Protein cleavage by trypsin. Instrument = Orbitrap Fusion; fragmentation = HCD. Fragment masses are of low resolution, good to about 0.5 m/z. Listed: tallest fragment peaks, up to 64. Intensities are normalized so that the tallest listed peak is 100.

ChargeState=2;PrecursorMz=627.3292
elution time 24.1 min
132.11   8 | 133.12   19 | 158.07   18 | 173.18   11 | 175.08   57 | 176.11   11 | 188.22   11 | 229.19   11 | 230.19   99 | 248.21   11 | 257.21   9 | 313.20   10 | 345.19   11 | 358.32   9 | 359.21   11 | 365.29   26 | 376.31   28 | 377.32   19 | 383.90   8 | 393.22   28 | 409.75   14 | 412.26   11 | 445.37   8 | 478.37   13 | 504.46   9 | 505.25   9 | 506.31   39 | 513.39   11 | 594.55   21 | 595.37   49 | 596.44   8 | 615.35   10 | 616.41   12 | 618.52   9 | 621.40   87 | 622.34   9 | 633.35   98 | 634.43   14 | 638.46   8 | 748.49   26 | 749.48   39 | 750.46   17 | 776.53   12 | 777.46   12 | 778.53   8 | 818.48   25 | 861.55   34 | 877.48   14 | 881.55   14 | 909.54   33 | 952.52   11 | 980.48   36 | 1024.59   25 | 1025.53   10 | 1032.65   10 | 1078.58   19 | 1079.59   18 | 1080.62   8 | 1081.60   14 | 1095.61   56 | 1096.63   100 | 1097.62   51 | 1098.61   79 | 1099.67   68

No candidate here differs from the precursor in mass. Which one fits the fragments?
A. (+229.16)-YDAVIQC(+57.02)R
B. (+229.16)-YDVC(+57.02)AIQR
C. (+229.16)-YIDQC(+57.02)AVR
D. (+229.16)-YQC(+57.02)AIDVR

Answer: C
Matched b and y fragment ions: 4 for A, 4 for B, 13 for C and 5 for D.

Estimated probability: 99%
Labelled peaks: 175.08 y1, 257.21 y2-17, 345.19 y3, 365.29 a1, 393.22 b1, 478.37 a2, 505.25 y4, 506.31 b2, 618.52 prec-18^2, 621.40 b3, 622.34 b3 isotope, 633.35 y5, 634.43 y5 isotope, 748.49 y6, 749.48 b4, 750.46 b4 isotope, 861.55 y7, 909.54 b5, 952.52 a6, 980.48 b6